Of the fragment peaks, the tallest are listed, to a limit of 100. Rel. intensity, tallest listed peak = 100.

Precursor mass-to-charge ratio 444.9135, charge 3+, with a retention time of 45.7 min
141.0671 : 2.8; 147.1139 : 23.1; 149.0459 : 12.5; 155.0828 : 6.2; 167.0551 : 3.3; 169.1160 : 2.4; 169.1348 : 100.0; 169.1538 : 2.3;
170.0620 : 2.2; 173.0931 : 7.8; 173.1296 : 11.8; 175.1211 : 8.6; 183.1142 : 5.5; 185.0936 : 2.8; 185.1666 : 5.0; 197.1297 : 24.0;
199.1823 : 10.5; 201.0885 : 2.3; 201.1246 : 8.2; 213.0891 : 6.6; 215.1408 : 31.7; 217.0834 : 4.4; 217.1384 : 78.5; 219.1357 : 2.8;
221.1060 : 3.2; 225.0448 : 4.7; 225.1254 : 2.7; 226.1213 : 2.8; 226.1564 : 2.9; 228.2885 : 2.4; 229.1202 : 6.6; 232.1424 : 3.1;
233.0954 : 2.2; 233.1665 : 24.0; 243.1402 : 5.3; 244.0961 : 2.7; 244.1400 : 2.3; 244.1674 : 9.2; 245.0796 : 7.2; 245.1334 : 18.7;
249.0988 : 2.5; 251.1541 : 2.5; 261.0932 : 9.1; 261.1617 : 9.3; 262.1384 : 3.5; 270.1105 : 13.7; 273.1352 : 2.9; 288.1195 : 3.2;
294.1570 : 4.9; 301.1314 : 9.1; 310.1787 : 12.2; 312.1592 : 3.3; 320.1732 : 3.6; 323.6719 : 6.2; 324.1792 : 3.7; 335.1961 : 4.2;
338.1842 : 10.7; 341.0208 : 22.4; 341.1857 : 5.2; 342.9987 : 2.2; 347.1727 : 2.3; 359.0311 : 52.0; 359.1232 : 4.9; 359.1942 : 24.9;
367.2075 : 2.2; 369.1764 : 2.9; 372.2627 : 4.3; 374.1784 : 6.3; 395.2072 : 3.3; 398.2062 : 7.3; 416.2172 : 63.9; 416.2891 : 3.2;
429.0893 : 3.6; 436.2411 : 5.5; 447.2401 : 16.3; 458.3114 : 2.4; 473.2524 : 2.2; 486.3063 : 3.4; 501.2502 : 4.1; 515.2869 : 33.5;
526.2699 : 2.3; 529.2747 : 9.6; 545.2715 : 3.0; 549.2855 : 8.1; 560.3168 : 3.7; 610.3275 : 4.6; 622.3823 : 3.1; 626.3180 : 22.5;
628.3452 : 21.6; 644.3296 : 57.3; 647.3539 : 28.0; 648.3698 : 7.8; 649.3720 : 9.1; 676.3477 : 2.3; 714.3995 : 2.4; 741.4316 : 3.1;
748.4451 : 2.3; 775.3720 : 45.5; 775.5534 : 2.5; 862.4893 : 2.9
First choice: ILDENVYNKPK (fairly high)
Elemental formula: C60H97N15O19
Protein: Uncharacterized protein (A0A8R2DLR8)
Neutral mass: 1331.719 Da
Residues whose order the peaks leave open: L2-E4
Peak annotations:
m/z 147.1139: y1
m/z 199.1823: a2
m/z 226.1564: y2-H2O
m/z 244.1674: y2
m/z 372.2627: y3
m/z 486.3063: y4
m/z 545.2715: y9-NH3^2
m/z 610.3275: y10^2
m/z 649.3720: y5
m/z 748.4451: y6
m/z 862.4893: y7

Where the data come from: Species of origin: Bombyx mori. Proteolysis was carried out with trypsin. Mass spectrometer: Orbitrap Exploris 480. Fragmentation method: HCD.